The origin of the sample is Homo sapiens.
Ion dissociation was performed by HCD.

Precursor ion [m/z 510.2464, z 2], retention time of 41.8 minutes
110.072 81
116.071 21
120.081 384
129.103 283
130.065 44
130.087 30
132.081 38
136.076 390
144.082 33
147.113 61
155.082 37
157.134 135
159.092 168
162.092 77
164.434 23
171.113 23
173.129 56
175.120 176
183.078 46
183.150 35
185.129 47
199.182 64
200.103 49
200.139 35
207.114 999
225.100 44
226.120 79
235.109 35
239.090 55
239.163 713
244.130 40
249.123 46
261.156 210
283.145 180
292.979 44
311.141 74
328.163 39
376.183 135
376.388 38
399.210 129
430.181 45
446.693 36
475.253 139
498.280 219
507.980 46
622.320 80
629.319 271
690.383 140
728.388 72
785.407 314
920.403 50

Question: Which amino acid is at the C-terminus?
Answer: K, that is, lysine.

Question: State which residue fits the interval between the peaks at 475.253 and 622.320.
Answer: The spacing comes out at 147.067. That corresponds to phenylalanine (F), residue mass 147.068.

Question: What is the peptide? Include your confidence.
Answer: SFYFVDNK
Conf.: 0.99

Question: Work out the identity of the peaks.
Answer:
120.081: immonium F
129.103: y1-H2O
130.087: y1-NH3
136.076: immonium Y
147.113: y1
207.114: a2
235.109: b2
244.130: y2-NH3
261.156: y2
376.183: y3
475.253: y4
622.320: y5